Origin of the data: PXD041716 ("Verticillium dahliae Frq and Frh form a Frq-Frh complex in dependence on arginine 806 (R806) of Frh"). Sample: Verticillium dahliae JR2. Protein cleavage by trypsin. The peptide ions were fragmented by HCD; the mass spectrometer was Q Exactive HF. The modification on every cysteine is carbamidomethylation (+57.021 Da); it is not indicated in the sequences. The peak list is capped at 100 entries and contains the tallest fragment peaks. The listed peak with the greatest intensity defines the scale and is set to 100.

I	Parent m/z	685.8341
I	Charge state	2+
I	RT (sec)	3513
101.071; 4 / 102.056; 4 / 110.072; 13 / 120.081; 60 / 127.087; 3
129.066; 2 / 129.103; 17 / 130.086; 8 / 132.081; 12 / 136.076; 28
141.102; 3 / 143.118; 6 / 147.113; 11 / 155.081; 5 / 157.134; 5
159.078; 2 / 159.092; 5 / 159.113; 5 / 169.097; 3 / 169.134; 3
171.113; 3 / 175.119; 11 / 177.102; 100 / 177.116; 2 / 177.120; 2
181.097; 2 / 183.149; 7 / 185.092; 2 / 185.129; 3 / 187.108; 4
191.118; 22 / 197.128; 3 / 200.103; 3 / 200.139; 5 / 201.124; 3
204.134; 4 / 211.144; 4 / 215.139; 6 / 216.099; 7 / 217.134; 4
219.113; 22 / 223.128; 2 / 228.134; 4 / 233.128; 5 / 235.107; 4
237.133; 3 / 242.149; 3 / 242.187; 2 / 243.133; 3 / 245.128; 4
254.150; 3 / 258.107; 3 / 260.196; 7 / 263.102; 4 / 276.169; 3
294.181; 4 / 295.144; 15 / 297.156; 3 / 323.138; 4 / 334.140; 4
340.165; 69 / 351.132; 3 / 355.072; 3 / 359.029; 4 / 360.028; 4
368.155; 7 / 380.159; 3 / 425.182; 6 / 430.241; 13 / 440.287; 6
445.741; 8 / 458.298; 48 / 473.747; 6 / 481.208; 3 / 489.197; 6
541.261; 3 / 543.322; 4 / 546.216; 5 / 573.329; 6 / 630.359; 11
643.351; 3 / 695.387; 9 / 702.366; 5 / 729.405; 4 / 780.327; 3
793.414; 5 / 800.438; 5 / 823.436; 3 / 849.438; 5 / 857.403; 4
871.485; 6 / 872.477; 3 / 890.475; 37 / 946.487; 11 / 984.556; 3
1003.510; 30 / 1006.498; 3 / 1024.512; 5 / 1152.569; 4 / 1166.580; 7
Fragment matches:
immonium F	120.081
y8	890.475
immonium Y	136.076
a2	191.118
b2	219.113
y4	430.241
y1	175.119
y6	630.359
y8^2	445.741
y7	793.414
y2-NH3	245.128
y10	1152.569
internal-AFD	334.140
y5	543.322
b4	481.208
Call: FAFDPYSLPASR
Certainty: 90%
PTMs: none | Intensity explained: 27% | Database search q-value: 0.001 | Species: Verticillium dahliae | Observed mass: 1369.654 Da | Residues whose order the peaks leave open: F1-A2, F3-D4, P9-S11